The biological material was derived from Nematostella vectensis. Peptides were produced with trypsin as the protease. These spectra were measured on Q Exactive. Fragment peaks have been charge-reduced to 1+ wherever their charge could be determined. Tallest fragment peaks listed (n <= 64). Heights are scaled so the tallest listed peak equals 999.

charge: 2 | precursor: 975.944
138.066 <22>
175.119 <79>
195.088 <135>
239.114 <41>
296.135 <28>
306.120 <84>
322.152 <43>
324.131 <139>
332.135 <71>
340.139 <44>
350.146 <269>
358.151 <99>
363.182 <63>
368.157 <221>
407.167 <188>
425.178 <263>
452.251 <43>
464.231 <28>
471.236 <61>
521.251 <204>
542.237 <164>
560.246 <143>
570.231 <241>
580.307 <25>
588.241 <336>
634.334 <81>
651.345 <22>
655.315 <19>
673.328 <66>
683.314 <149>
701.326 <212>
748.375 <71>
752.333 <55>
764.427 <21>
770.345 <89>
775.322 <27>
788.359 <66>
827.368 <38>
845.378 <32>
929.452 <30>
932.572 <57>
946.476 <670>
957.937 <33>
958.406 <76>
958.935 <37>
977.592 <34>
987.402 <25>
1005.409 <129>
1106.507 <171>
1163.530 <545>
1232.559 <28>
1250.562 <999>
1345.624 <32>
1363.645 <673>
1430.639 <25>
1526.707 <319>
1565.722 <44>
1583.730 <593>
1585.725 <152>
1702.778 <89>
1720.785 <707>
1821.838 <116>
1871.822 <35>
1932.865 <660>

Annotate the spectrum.
| m/z | ion |
|---|---|
| 175.119 | y1+ |
| 195.088 | int(HG) |
| 239.114 | int(TH) |
| 296.135 | int(THG) |
| 350.146 | b3-H2O+ |
| 358.151 | int(HGY) |
| 363.182 | y3+ |
| 368.157 | b3+ |
| 407.167 | b4-H2O+ |
| 425.178 | b4+ |
| 464.231 | y4+ |
| 471.236 | int(HGYL) |
| 521.251 | y5+ |
| 560.246 | a5+ |
| 570.231 | b5-H2O+ |
| 588.241 | b5+ |
| 634.334 | y6+ |
| 673.328 | y13-H2O++ |
| 683.314 | b6-H2O+ |
| 701.326 | b6+ |
| 748.375 | y7+ |
| 770.345 | b7-H2O+ |
| 788.359 | b7+ |
| 827.368 | b8-H2O+ |
| 845.378 | b8+ |
| 929.452 | y9-NH3+ |
| 946.476 | y9+ |
| 987.402 | b9-H2O+ |
| 1005.409 | b9+ |
| 1106.507 | y10+ |
| 1163.530 | y11+ |
| 1232.559 | y12-H2O+ |
| 1250.562 | y12+ |
| 1345.624 | y13-H2O+ |
| 1363.645 | y13+ |
| 1430.639 | b13+ |
| 1526.707 | y14+ |
| 1565.722 | y15-H2O+ |
| 1583.730 | y15+ |
| 1702.778 | y16-H2O+ |
| 1720.785 | y16+ |
| 1821.838 | y17+ |

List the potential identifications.
ETHGYLSGC[Carbamidomethyl]PTNLGTGMR
Certainty: 0.99

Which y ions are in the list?
y1, y3, y4, y5, y6, y7, y9, y10, y11, y12, y13, y14, y15, y16 and y17.

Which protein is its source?
Three-domain arginine kinase (I0FXI8), residues 987 to 1004 (not unique: other genes encoding it, 1).